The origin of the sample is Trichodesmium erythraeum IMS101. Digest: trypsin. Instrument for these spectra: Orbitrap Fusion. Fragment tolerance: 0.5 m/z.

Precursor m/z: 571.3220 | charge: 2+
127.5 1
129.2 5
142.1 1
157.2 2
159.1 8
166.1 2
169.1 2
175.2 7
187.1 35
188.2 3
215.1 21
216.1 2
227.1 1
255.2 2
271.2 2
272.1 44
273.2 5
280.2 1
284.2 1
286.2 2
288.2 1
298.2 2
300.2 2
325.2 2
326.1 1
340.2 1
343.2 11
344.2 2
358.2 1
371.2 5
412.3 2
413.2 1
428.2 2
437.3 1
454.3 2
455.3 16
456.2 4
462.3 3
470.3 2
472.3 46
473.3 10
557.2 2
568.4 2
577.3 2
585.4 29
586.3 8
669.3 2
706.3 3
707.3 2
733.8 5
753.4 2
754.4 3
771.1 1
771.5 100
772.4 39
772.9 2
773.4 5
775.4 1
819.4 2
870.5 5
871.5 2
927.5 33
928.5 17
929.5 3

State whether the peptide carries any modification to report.
Negative.

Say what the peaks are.
175.2 (y1); 472.3 (y4); 585.4 (y5); 771.5 (y6); 870.5 (y7); 927.5 (y8); 215.1 (b2); 272.1 (b3); 371.2 (b4); 557.2 (b5); 157.2 (y1-18); 271.2 (y2-17); 454.3 (y4-18); 568.4 (y5-17); 754.4 (y6-17); 187.1 (a2); 343.2 (a4); 455.3 (y4-17 or y8-18(2+)); 159.1 (immonium W); 473.3 (y4 M+1); 586.3 (y5 M+1); 772.4 (y6 M+1); 871.5 (y7 M+1); 928.5 (y8 M+1)

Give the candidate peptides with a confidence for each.
DVGVWLPSLR
Match confidence: almost certain, 99%

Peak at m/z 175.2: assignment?
That's y1 at m/z 175.2, in other words the last residue (R), charge 1+.

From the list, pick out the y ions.
y1, y4, y5, y6, y7 and y8.

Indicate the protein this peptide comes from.
Beta-ketoacyl synthase (Tery_3819, Q10Y11), residues 839 to 848 (shared; other genes: 2).